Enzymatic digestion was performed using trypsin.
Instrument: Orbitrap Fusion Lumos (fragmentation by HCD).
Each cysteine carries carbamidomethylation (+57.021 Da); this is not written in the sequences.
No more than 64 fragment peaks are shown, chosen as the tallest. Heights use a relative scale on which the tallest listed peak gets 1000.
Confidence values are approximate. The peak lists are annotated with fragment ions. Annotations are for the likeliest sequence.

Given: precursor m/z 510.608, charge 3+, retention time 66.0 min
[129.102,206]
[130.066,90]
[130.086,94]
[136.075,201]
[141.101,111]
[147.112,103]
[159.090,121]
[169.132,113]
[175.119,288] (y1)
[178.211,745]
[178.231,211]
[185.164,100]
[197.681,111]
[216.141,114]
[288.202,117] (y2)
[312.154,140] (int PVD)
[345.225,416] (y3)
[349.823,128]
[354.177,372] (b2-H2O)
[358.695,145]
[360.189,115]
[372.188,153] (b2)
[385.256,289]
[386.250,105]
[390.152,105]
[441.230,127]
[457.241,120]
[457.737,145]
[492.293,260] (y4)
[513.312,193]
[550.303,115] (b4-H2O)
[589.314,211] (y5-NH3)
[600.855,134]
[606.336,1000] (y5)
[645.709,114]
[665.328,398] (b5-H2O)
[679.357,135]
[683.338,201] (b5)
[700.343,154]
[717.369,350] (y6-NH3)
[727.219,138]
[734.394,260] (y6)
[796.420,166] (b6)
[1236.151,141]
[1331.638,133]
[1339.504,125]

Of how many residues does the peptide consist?
It has 12 residues.

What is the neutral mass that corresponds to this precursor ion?
First m/z − 1.00728, then × 3: 1528.802 Da.

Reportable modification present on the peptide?
Yes. The peptide carries the following: a diglycine remnant of ubiquitin on K2.

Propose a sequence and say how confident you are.
EK(+114.04)PVDLQNFGLR
Reliability: very strong, 99%